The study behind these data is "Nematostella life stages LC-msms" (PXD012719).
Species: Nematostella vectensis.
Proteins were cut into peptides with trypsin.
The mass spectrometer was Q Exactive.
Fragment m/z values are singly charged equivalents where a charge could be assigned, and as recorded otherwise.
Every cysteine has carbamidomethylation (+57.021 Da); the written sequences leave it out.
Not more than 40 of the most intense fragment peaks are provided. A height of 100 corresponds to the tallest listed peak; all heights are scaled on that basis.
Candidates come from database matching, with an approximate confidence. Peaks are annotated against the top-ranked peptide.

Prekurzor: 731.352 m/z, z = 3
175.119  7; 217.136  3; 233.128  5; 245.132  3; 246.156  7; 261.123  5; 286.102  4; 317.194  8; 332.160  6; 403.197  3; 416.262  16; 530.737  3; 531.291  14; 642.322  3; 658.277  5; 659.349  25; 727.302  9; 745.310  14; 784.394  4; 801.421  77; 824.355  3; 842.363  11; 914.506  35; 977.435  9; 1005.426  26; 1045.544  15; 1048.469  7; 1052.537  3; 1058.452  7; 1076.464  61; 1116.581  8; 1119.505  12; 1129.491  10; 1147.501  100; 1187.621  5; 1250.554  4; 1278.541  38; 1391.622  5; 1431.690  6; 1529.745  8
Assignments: 175.119 y1; 246.156 y2; 317.194 y3; 416.262 y4; 531.291 y5; 659.349 y6; 801.421 y8; 914.506 y9; 1045.544 y10; 1116.581 y11; 1187.621 y12; 658.277 b6; 745.310 b7; 842.363 b8; 1005.426 b9; 1076.464 b10; 1147.501 b11; 1278.541 b12; 1391.622 b13; 642.322 y6-NH3; 784.394 y8-NH3; 727.302 b7-H2O; 824.355 b8-H2O; 1058.452 b10-H2O; 1129.491 b11-H2O; 977.435 a9; 1048.469 a10; 1119.505 a11; 1250.554 a12; 217.136 internal ML-CO; 233.128 internal PY-CO; 245.132 internal ML; 261.123 internal PY; 332.160 internal PYA; 403.197 internal PYAA
Likeliest peptide: ADRDEASPYAAMLAAQDVAAR, probability 0.99
Theoretical neutral mass: 2191.0328 Da
Bond coverage: 14 of 20
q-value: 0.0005
Protein: 40S ribosomal protein S14 (NEMVEDRAFT_v1g165664, A7S2J5)
Position in protein: 66-86
Protein's organism: Nematostella vectensis
Observed mass: 2191.034 Da
Order not fixed by the main ion series: A1-A6